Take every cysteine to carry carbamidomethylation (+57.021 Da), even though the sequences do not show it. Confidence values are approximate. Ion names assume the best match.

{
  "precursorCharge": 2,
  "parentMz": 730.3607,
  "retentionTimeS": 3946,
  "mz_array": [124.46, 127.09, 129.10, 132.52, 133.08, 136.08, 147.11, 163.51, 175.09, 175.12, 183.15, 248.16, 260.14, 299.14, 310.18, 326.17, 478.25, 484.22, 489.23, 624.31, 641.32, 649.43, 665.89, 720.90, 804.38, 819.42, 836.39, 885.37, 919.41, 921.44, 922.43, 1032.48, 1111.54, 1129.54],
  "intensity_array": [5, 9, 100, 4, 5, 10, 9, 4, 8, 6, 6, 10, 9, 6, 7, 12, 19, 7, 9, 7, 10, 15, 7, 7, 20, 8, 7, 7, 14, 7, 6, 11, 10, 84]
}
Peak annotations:
ion	m/z
y1	147.11
y2	248.16
y4	478.25
y5	641.32
y6	804.38
y7	919.41
y8	1032.48
y9	1129.54
b7	819.42
y1-H2O	129.10
y9-H2O	1111.54
a2	175.09
int MK	260.14
int PID	326.17
int PIDY	489.23
imm. Y	136.08
Call: AMKPIDYYTETK, 99%
Modifications: none | Elemental formula: C66H102N14O21S | Monoisotopic mass: 1458.7065 Da | Explained intensity: 74% | Bond coverage: 8 of 11 | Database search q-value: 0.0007 | Source protein: Sterol-4-alpha-carboxylate 3-dehydrogenase, decarboxylating (NSDHL, Q15738) | Residues: 165-176 | Stretches of unproven order: A1-K3, T9-E10

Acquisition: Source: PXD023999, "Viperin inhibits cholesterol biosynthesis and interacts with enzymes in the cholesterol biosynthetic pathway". Species of origin: Homo sapiens. Experimental condition: strain: HEK293T; material: cells; genotype: 3x-FLAG-viperin overexpression; treatment: anti-FLAG pull-down; extract: anti-FLAG immunoprecipitation. Proteins were digested with trypsin. The instrument was Orbitrap Fusion, and the fragmentation method was HCD.